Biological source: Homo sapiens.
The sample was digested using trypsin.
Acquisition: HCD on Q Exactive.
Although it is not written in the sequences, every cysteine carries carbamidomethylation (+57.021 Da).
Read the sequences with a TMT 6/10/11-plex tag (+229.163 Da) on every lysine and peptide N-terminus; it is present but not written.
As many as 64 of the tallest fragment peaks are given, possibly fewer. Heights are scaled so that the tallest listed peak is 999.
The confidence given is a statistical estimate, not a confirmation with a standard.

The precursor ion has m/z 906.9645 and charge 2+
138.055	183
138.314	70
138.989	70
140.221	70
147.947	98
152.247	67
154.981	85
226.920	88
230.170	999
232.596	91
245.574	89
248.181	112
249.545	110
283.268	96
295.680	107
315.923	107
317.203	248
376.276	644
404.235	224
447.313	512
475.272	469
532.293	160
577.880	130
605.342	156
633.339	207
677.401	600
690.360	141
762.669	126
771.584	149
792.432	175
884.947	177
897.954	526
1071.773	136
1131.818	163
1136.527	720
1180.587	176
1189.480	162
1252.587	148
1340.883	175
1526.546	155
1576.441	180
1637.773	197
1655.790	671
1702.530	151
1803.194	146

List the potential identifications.
SSAGTGTTEDTEAK
Estimated confidence: 0.99

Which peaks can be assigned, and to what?
intact tag = 230.170; b1 = 317.203; y1 = 376.276; b2 = 404.235; y2 = 447.313; b3 = 475.272; b4 = 532.293; a5 = 605.342; b5 = 633.339; y4 = 677.401; b6 = 690.360; y5 = 792.432; parent-18(2+) = 897.954; b10 = 1136.527; y9 = 1180.587

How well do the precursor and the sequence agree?
Against the calculated m/z of 906.9650, the error is -0.6 ppm.

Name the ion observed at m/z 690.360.
Peak at m/z 690.360, assigned b6: the first 6 residues (SSAGTG), charge 1+.

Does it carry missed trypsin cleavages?
Missed sites: 0.

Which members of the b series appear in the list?
b1, b2, b3, b4, b5, b6 and b10.